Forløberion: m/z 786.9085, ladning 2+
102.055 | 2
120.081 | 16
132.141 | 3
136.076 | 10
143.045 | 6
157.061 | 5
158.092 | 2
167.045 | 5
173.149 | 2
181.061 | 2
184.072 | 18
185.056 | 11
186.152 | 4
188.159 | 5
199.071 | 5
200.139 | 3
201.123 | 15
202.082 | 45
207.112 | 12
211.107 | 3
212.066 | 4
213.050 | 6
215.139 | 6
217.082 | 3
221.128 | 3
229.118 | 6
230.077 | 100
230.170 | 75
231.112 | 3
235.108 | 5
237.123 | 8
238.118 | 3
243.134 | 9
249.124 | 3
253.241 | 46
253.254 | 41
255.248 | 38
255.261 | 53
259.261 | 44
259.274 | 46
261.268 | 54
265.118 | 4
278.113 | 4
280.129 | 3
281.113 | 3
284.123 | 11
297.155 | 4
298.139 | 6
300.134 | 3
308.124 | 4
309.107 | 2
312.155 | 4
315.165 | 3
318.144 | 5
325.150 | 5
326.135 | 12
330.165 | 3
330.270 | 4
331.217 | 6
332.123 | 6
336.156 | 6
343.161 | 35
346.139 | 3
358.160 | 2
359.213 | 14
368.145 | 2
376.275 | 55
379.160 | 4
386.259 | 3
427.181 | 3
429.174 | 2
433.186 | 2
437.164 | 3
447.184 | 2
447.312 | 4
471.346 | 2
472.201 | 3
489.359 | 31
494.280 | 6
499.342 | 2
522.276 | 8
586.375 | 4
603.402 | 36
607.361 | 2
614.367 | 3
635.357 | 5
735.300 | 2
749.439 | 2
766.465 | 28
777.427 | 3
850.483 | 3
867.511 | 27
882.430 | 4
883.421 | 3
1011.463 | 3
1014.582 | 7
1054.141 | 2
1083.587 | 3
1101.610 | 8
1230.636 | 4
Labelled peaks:
| m/z | ion |
|---|---|
| 102.06 | immonium E |
| 120.08 | immonium F |
| 136.08 | immonium Y |
| 202.08 | a2 |
| 212.07 | b2-H2O |
| 213.05 | b2-NH3 |
| 230.08 | b2 |
| 230.17 | intact tag |
| 312.16 | internal LES-H2O |
| 315.17 | a3 |
| 318.14 | internal SFT-H2O |
| 325.15 | b3-H2O |
| 326.14 | b3-NH3 |
| 330.17 | internal LES |
| 336.16 | internal SFT |
| 343.16 | b3 |
| 358.16 | internal DLE |
| 376.28 | y1 |
| 379.16 | internal TYN |
| 471.35 | y2-H2O |
| 472.20 | b4 |
| 489.36 | y2 |
| 586.38 | y3-NH3 |
| 603.40 | y3 |
| 749.44 | y4-NH3 |
| 766.47 | y4 |
| 850.48 | y5-NH3 |
| 867.51 | y5 |
| 1014.58 | y6 |
| 1101.61 | y7 |
Interpretation: NDLESFTYNLK[+229.1629]
Match confidence: 99%
Modified residues: a TMT 6/10/11-plex tag on K11; Molecular formula: C68[13C]4H110N15[15N]O23; Mass error: -0.6 ppm; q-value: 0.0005; Protein's organism: Mytilus galloprovincialis

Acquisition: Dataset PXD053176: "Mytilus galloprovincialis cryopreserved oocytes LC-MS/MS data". Species: Mytilus galloprovincialis. Sample conditions: material: oocytes; multiplexed conditions: seawater control, DMSO 1.5 M, ethylene glycol 1.5 M, each cryoprotectant with flash freezing or monitored slow freezing; fraction: 3. For digestion, trypsin was used. Recorded on LTQ Orbitrap Elite.